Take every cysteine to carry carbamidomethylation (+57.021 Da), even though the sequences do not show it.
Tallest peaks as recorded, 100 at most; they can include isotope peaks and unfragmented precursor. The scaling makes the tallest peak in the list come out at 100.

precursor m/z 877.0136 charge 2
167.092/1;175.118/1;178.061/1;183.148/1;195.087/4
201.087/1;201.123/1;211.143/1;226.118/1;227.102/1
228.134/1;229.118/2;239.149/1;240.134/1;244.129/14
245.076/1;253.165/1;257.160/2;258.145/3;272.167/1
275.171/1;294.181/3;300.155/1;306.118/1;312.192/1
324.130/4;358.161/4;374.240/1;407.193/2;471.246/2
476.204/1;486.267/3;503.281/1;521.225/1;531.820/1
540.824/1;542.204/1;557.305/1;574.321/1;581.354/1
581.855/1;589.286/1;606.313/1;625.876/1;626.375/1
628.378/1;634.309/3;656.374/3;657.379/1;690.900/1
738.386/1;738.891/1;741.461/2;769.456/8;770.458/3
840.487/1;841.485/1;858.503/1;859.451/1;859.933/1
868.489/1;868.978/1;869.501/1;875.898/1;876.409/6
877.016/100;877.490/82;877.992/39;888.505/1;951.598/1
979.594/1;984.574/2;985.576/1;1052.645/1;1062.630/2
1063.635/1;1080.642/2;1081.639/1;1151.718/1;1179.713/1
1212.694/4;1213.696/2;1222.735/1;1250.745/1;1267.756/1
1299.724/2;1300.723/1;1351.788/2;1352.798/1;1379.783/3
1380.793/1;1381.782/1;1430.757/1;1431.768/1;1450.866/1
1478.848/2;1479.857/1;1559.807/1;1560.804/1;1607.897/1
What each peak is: y2 (275.171) | y3 (374.240) | y4 (503.281) | y5 (574.321) | y9 (984.574) | y12 (1267.756) | b4 (486.267) | b5 (557.305) | b6 (656.374) | b7 (769.456) | b9 (979.594) | b10 (1080.642) | b10^2+ (540.824) | b11 (1179.713) | b12 (1250.745) | b12^2+ (625.876) | b13 (1379.783) | b14 (1478.848) | y2-H2O (257.160) | y2-NH3 (258.145) | b2-NH3 (253.165) | b10-H2O (1062.630) | b10-H2O^2+ (531.820) | b11-H2O^2+ (581.354) | a6 (628.378) | a7 (741.461) | a9 (951.598) | a10 (1052.645) | a11 (1151.718) | a13 (1351.788) | a14 (1450.866) | parent^2+ (877.016) | internal PLT-H2O (294.181) | internal VAE (300.155) | internal PLT (312.192) | b11-H2O^2+ 13C (581.855) | b12^2+ 13C (626.375) | b6 13C (657.379) | b7 13C (770.458) | y9 13C (985.576) | b10-H2O 13C (1063.635) | b10 13C (1081.639) | a13 13C (1352.798) | b13 13C (1380.793) | b14 13C (1479.857)
Peptide call: LRTDAVLPLTVAEVQK (very high, 99%)
Error: -1.1 ppm; Matched intensity: 45%; Bonds covered: 10 of 15; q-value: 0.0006; Protein's organism: Homo sapiens

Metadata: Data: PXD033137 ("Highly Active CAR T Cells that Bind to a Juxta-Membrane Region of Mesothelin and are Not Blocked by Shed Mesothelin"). The sample material stems from Homo sapiens. The study maps the protease cleavage sites that release shed mesothelin (MSLN) from cells, to support an antibody and CAR T cells that bind the juxta-membrane region. Shed MSLN was immunoaffinity-purified from patient ascites, fractionated and trypsin-digested to identify its C-terminal ends by LC-MS. Recorded for this sample: material: ascites fluid; extract: anti-mesothelin immunoaffinity purified shed mesothelin, trypsin digest; fraction: fraction 3. The protease used was trypsin. Spectrometer: Orbitrap Fusion.